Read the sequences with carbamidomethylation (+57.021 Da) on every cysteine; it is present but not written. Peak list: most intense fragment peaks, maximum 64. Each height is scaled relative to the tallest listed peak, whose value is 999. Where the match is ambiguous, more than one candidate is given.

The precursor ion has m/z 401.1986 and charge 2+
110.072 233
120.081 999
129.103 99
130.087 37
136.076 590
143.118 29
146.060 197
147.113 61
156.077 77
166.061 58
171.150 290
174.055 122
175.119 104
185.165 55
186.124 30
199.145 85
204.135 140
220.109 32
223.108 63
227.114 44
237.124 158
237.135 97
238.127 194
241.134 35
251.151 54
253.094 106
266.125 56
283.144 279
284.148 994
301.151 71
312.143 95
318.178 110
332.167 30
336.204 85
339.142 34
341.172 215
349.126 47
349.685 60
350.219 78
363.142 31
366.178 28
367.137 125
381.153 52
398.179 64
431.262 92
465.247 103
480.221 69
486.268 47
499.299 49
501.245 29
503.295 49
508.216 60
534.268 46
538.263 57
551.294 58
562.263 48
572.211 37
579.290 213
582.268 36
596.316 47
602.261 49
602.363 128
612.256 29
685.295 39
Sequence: no peptide assigned
Neutral mass: 800.383 Da

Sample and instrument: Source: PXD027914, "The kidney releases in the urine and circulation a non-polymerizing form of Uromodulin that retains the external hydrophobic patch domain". The sample was prepared from Homo sapiens. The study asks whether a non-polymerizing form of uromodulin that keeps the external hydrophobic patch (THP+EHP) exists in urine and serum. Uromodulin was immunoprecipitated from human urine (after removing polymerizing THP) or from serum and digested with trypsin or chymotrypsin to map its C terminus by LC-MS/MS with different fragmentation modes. Conditions of this sample: method: Orbitrap Fusion Lumos, trypsin digest, EThcD. Proteins were subjected to digestion with trypsin. Fragmentation mode: HCD.